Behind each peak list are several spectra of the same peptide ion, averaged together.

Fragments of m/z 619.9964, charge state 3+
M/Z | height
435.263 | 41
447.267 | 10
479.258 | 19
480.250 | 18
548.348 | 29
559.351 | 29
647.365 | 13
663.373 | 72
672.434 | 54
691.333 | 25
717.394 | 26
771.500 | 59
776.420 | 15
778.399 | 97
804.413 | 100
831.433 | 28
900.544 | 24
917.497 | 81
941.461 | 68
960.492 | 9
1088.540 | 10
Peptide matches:
1) VIEHPDILYDDIIFR, probability 99%
PTMs: none
Elemental formula: C87H132N20O25
Monoisotopic mass: 1856.9672 Da
Order not shown by the fragments: V1-H4, P5-D6, I13-R15
Interpreted peaks: [(435.263, "y3"), (479.258, "b4"), (548.348, "y4"), (663.373, "y5"), (691.333, "b6"), (776.420, "a7"), (778.399, "y6"), (804.413, "b7"), (917.497, "b8"), (941.461, "y7")]

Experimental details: Sample organism: Zea mays. Fragmentation method: CID.